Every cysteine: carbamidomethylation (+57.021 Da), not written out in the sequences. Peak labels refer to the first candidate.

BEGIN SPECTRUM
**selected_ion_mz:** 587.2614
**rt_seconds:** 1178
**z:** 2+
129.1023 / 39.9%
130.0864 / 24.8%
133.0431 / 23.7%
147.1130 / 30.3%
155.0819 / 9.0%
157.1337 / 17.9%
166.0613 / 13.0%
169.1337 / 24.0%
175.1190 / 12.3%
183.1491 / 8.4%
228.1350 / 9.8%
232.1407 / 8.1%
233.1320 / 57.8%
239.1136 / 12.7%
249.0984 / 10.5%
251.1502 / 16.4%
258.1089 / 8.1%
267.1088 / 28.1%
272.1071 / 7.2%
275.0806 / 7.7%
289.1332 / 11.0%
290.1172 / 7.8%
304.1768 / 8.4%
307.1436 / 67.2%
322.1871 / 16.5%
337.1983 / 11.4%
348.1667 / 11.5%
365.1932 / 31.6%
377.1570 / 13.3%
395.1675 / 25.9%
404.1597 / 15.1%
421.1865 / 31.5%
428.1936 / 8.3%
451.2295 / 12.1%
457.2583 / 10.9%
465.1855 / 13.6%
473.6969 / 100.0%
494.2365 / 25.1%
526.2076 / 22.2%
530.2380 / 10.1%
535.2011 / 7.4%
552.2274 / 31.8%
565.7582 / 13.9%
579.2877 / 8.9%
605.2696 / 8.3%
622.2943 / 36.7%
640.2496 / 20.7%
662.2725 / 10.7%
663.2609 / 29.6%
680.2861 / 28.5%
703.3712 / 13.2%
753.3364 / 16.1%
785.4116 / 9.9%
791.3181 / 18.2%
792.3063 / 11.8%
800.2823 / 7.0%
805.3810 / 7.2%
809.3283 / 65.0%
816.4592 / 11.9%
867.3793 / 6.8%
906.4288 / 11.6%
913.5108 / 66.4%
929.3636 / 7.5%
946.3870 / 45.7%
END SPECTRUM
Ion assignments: {"y1-H2O": 129.10, "y1-NH3": 130.09, "immonium C(cam)": 133.04, "y1": 147.11, "b2": 228.14, "int HE-CO": 239.11, "int HE-H2O": 249.10, "int IH": 251.15, "int EQ": 258.11, "int HE": 267.11, "int NC": 275.08, "y2-H2O": 289.13, "y2-NH3": 290.12, "y2": 307.14, "a3": 337.20, "b3": 365.19, "int HEQ-H2O": 377.16, "int HEQ": 395.17, "y3-NH3": 404.16, "y3": 421.19, "y7-NH3 2+": 465.19, "y7 2+": 473.70, "b4": 494.24, "int HEQM": 526.21, "y8 2+": 530.24, "y4-NH3": 535.20, "y4": 552.23, "b5-NH3": 605.27, "b5": 622.29, "y5-NH3": 663.26, "y5": 680.29, "b6": 753.34, "y6-H2O": 791.32, "y6-NH3": 792.31, "y6": 809.33, "b7": 867.38, "y7-NH3": 929.36, "y7": 946.39}
Match: [Carbamyl]-AIHEQMNCK [firm, 99%]
PTMs: carbamylation on the N-terminus; Formula: C46H76N16O16S2; Theoretical neutral mass: 1172.5067 Da; Precursor error: +1.3 ppm; Share of listed intensity explained: 69%; Protein match: RanBP-type and C3HC4-type zinc finger-containing protein 1 (RBCK1, Q9BYM8); Order not shown by the fragments: none

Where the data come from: The sample comes from Homo sapiens. Recorded for this sample: clinical group: histologically normal; time: adult; material: CD4+ T cells; extract: basic reversed-phase peptide fractionation; method: basic reversed-phase fractionation, LTQ Orbitrap Elite; fraction: 23. The proteins were cleaved with trypsin. Frag. method: HCD.